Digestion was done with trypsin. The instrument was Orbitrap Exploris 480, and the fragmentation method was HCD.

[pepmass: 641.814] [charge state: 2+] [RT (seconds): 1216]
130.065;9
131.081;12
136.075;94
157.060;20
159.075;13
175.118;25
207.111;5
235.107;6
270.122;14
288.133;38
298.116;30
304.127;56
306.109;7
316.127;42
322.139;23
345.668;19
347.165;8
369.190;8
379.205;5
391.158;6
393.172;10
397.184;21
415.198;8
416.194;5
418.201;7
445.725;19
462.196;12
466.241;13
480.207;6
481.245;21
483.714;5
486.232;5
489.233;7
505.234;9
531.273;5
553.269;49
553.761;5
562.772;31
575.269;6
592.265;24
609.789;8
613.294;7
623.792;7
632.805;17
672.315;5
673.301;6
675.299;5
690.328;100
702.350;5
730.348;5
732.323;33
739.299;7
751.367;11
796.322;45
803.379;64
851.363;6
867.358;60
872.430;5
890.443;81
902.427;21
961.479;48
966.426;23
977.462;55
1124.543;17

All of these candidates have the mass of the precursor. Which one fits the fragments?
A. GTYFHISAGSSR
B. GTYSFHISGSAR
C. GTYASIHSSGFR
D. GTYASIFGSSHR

Best fit: C
Matched b and y ions: 8 for A, 8 for B, 18 for C and 14 for D.

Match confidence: high
Explained peaks: 131.081 -> a2; 136.075 -> imm. Y; 159.075 -> b2; 175.118 -> y1; 207.111 -> internal-YA-28; 235.107 -> internal-YA; 304.127 -> b3-18; 322.139 -> b3; 345.668 -> y6^2; 379.205 -> y3; 393.172 -> b4; 445.725 -> y8^2; 462.196 -> b5-18; 466.241 -> y4; 480.207 -> b5; 481.245 -> y9^2; 553.269 -> y5; 562.772 -> y10^2; 613.294 -> y11^2; 632.805 -> precursor-18^2; 672.315 -> y6-18; 673.301 -> y6-17; 690.328 -> y6; 702.350 -> a7; 730.348 -> b7; 872.430 -> y8-18; 890.443 -> y8; 961.479 -> y9; 1124.543 -> y10